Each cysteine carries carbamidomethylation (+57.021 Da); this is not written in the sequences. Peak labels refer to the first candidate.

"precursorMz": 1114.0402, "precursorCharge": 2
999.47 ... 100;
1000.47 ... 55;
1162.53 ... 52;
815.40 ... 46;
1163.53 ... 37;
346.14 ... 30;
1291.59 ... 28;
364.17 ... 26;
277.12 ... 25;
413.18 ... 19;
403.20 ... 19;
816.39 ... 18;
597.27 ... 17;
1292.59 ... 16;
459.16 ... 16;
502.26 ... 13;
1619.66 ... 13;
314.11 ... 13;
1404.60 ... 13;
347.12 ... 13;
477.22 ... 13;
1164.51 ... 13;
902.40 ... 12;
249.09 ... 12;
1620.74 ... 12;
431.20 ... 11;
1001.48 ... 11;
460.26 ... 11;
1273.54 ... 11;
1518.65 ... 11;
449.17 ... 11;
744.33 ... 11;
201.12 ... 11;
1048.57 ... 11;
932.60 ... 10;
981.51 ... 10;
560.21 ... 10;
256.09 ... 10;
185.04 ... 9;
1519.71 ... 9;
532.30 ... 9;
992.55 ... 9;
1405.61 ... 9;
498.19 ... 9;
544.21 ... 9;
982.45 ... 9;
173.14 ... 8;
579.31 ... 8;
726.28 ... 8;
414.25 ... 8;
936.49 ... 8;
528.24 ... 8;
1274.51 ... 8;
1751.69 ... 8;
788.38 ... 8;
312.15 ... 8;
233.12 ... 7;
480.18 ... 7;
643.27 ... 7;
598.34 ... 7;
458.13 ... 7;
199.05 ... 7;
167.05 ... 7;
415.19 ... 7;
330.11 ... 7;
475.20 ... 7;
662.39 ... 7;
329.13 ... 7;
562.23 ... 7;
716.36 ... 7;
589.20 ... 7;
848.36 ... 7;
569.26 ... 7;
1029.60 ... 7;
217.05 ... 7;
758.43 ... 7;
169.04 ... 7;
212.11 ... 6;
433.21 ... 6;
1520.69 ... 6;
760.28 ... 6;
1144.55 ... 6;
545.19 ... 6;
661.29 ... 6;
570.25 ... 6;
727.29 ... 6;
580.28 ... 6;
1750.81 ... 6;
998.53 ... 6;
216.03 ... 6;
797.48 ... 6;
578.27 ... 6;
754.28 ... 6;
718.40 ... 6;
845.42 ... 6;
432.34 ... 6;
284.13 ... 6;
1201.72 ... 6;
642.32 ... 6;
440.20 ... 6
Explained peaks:
256.09	y(2)+ +TK(+8)
403.20	y(3)+ +F
502.26	y(4)+ +V
718.40	y(6)+ +SE
815.40	y(7)+ +P
902.40	y(8)+ +S
999.47	y(9)+ +P
1162.53	y(10)+ +Y
1291.59	y(11)+ +E
1404.60	y(12)+ +L
1518.65	y(13)+ +N
1619.66	y(14)+ +T
1750.81	y(15)+ +M
932.60	y(16)++ +I
277.12	b(2)+ +FE
364.17	b(3)+ +S
477.22	b(4)+ +I
936.49	b(8)+
797.48	y(7)-H2O+
981.51	y(9)-H2O+
1144.55	y(10)-H2O+
1273.54	y(11)-H2O+
346.14	b(3)-H2O+
459.16	b(4)-H2O+
249.09	a(2)+
449.17	a(4)+
816.39	y(7)+ iso1
1000.47	y(9)+ iso1
1163.53	y(10)+ iso1
1292.59	y(11)+ iso1
1405.61	y(12)+ iso1
1519.71	y(13)+ iso1
1620.74	y(14)+ iso1
1751.69	y(15)+ iso1
Ranked matches:
1. FESIMTNLEYPSPSEVFTK(+8) (near certain)
Modified residues: a heavy SILAC label on K19; Chemical formula: C95[13C]6H151N19[15N]2O33S; Calculated mass: 2226.0646 Da; Mass error: +0.6 ppm; Cleavages seen: 15 of 18; Protein match: Centromere/kinetochore protein zw10 homolog (ZW10, O43264); Protein positions: 277-295; Precursor neutral mass: 2226.066 Da

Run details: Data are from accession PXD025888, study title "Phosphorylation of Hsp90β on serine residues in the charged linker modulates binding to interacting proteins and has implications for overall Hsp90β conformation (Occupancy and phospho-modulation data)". Organism(s): Homo sapiens. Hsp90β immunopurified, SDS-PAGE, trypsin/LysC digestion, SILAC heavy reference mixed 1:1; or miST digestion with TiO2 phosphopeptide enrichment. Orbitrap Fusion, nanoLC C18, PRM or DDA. The instrument used was Orbitrap Fusion. Fragments were measured at unit resolution, so match them within 0.5 m/z.